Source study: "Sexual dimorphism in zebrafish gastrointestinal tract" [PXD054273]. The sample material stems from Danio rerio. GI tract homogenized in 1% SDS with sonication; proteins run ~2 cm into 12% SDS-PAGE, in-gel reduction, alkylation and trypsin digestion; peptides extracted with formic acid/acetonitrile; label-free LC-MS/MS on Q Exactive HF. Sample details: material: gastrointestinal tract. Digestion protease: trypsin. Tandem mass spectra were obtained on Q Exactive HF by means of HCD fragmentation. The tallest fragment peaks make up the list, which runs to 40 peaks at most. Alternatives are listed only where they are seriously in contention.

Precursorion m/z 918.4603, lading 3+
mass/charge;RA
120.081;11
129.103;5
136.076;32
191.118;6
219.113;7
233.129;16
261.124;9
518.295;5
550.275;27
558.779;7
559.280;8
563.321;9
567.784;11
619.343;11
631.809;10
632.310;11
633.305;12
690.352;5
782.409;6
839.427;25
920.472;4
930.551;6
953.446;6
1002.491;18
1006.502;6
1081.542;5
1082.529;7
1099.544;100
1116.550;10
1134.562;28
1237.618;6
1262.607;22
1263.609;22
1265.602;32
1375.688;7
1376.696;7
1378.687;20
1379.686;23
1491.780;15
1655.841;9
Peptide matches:
  AFLSIHSYSQMLLYPYGYTQTAAK | confident, 99%
Modifications: none; Elemental formula: C129H189N29O36S; Matched intensity: 91%; Source protein: Carboxypeptidase A1 (cpa1, Q4VBJ2); Species: Danio rerio; Residues the ladder does not order: A1-F2, L3-S9, Q20-K24
Fragment matches: y5 = 518.295, y6 = 619.343, y7 = 782.409, y8 = 839.427, y9 = 1002.491, y10 = 1099.544, y10^2+ = 550.275, y11 = 1262.607, y11^2+ = 631.809, y12 = 1375.688, b2 = 219.113, b9 = 1006.502, b10 = 1134.562, b10^2+ = 567.784, b11 = 1265.602, b11^2+ = 633.305, b12 = 1378.687, b13 = 1491.780, y1-H2O = 129.103, y10-H2O = 1081.542, b10-H2O = 1116.550, b10-H2O^2+ = 558.779, a2 = 191.118, YP-CO internal = 233.129, YP internal = 261.124, imm(F) = 120.081, imm(Y) = 136.076, b10-H2O^2+ 13C = 559.280, y11^2+ 13C = 632.310, y11 13C = 1263.609, y12 13C = 1376.696, b12 13C = 1379.686